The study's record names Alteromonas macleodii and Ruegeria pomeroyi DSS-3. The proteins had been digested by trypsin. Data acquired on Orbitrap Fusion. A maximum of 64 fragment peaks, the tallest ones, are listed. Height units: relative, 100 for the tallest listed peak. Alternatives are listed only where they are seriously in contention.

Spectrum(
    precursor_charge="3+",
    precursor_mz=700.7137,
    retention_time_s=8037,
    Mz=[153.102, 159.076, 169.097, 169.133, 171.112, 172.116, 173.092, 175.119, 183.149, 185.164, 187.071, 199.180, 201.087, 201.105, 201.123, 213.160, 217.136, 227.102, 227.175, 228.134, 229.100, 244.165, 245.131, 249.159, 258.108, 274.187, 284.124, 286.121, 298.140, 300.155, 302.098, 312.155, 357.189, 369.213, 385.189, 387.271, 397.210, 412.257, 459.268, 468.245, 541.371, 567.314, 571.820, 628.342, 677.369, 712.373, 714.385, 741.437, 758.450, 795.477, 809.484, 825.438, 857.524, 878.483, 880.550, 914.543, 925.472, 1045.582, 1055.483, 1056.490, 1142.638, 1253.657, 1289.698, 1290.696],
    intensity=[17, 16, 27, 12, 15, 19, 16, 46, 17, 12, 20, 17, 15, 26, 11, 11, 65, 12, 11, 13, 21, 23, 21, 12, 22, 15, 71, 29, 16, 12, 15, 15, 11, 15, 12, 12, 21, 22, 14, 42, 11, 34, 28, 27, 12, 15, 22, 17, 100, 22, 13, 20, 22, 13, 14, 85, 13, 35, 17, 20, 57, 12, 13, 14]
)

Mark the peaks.
ion	m/z
y1	175.119
y2	274.187
y3	387.271
y7	758.450
y8	857.524
y9	914.543
y10	1045.582
y11	1142.638
y11(2+)	571.820
y12	1289.698
b2	245.131
b7	712.373
a2	217.136
PMG internal	286.121
PAE internal	298.140
AEV internal	300.155
PMGV internal	385.189
PAEV internal	397.210
PAEVA internal	468.245
PAEVAV internal	567.314
y12 M+1	1290.696

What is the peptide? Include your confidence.
MLPAEVAVFPMGVGSNLIVR (85%) / none of these (15%)

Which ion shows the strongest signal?
Assignment for m/z 758.450: y7, i.e. the last 7 residues (GSNLIVR), charge 1+.

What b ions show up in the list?
b2 and b7.

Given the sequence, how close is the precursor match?
theoretical_mz=700.7163; error=-3.7 ppm.

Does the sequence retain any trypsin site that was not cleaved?
None.